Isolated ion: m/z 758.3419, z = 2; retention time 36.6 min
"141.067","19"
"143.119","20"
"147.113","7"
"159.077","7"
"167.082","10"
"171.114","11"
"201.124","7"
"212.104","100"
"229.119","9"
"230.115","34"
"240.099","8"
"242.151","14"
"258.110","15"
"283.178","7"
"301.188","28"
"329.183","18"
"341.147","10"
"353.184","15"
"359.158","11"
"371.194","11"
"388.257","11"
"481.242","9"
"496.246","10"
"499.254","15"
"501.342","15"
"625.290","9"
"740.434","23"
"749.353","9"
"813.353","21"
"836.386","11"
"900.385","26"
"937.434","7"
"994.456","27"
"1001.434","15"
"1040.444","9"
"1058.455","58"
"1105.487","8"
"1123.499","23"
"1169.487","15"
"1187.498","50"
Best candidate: GTAVEGTSGMEM[Oxidation]TTK (99%)
Mods: oxidation on M12 | Elemental formula: C59H102N16O26S2 | Calculated monoisotopic mass: 1514.6593 Da | Error: +6.6 ppm | Explained intensity: 75% | Organism: Homo sapiens | Observed mass: 1514.669 Da | Residues whose order the peaks leave open: G1-T2, G9-M10, M12-T14
Marked peaks:
147.113 → y1
496.246 → y4
625.290 → y5
813.353 → y7
900.385 → y8
1001.434 → y9
1058.455 → y10
1187.498 → y11
159.077 → b2
230.115 → b3
329.183 → b4
749.353 → y7-CH4SO
836.386 → y8-CH4SO
937.434 → y9-CH4SO
994.456 → y10-CH4SO
1040.444 → y10-H2O
1123.499 → y11-CH4SO
1169.487 → y11-H2O
141.067 → b2-H2O
212.104 → b3-H2O
301.188 → a4
143.119 → int AV-CO
171.114 → int AV
201.124 → int VE-CO
229.119 → int VE

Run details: Species: Homo sapiens. The sample: material: saliva; clinical group: healthy. The digestion used trypsin. Which fragmentation method? HCD.